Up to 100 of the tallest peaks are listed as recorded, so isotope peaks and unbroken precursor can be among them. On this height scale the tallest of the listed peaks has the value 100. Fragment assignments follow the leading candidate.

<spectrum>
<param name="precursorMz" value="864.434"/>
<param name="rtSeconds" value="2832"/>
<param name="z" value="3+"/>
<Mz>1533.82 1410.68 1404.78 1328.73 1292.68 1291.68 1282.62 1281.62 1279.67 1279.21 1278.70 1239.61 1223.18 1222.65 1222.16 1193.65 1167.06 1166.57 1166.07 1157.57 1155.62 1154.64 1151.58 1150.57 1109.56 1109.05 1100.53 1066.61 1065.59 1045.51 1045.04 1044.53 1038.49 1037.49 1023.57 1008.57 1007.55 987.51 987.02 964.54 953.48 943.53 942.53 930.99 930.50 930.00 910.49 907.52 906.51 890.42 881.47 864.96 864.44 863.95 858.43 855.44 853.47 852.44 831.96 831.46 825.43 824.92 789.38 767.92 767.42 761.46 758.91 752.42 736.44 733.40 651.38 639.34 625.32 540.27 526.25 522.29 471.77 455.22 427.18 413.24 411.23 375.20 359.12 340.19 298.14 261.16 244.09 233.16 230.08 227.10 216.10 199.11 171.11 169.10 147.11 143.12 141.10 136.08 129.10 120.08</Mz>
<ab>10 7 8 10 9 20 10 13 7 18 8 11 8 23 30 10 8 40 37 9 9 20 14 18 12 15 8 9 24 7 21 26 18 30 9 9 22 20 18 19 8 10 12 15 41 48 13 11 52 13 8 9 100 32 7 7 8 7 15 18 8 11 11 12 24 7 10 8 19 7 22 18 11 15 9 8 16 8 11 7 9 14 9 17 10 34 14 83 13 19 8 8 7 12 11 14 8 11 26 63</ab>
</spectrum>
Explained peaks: 120.08: immonium F | 129.10: y1-H2O | 147.11: y1 | 171.11: int TP-CO | 199.11: int TP | 216.10: int NE-CO | 230.08: int DN | 233.16: a2 | 244.09: int NE | 261.16: b2 | 359.12: int NED | 375.20: b3 | 455.22: int PIDE | 651.38: y5 | 758.91: y13-NH3^2 | 767.42: y13^2 | 767.92: y13^2 isotope | 824.92: y14^2 | 858.43: precursor-H2O^3 | 864.44: precursor^3 | 881.47: y15^2 | 906.51: y8 | 930.00: y16^2 | 930.50: y16^2 isotope | 930.99: y16^2 2nd isotope | 987.02: y17^2 | 1007.55: y9 | 1044.53: y18^2 | 1045.04: y18^2 isotope | 1100.53: y19-NH3^2 | 1109.05: y19^2 | 1109.56: y19^2 isotope | 1154.64: y10 | 1157.57: y20-NH3^2 | 1166.07: y20^2 | 1166.57: y20^2 isotope | 1167.06: y20^2 2nd isotope | 1239.61: y21^2 | 1291.68: y11 | 1292.68: y11 isotope | 1404.78: y12 | 1533.82: y13
Assignment: LFNEDNPIDEIHFTPGTPFFLK
Conf.: 0.99
Elemental formula: C123H175N27O35 | Explained intensity: 56% | Cleavages seen: 16 of 21 | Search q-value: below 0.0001
Likely interfering peptide: FGLGAMLFTEDIDAAR (2+), giving 890.42: y8 | 1037.49: y9 | 1150.57: y10 | 1281.62: y11

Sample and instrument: The study's record names Cellulophaga lytica and Pseudosulfitobacter pseudonitzschiae. Experimental condition: material: cells from agar colonies; medium: RMAR agar (1.2% agar). The proteins had been digested by trypsin. Instrument: Orbitrap Exploris 480 (fragmentation by HCD).